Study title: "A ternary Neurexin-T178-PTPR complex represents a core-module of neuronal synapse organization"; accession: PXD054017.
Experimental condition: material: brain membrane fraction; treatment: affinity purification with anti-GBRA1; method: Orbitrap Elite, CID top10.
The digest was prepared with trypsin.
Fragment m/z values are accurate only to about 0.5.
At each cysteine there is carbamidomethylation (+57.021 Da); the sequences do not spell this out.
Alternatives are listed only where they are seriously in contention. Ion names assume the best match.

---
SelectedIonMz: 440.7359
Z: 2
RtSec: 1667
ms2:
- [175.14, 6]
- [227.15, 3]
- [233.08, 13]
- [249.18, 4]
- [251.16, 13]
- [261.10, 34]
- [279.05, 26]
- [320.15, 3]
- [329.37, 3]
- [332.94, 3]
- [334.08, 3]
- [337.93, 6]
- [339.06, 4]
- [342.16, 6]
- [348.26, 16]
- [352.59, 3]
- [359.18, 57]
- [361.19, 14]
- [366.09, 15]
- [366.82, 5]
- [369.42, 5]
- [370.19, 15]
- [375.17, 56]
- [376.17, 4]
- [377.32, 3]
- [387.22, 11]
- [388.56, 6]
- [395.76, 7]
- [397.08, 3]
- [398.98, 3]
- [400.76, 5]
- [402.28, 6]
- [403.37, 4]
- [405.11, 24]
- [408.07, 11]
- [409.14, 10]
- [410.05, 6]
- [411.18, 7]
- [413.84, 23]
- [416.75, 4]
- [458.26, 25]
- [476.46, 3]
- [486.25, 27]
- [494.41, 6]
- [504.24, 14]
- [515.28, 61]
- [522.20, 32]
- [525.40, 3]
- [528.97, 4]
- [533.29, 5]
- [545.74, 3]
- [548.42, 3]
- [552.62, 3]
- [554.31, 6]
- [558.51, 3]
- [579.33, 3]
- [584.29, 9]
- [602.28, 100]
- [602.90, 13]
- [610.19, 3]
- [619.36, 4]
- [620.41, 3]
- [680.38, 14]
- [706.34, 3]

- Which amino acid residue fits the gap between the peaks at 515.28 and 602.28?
  It works out to 87.00, which fits serine (S) (residue mass 87.03).

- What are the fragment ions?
  175.14 -> y1 +R, 359.18 -> y3 +PS, 458.26 -> y4 +V, 515.28 -> y5 +G, 602.28 -> y6 +S, 370.19 -> y7++ +H, 279.05 -> b2 +(fo)-LH, 366.09 -> b3 +S, 522.20 -> b5 +GV, 619.36 -> b6 +P, 706.34 -> b7 +S, 342.16 -> y3-NH3, 584.29 -> y6-H2O, 361.19 -> y7-H2O++, 261.10 -> b2-H2O, 348.26 -> b3-H2O, 405.11 -> b4-H2O, 504.24 -> b5-H2O, 251.16 -> a2

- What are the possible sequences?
  (fo)-LHSGVPSR
Est. probability: 0.90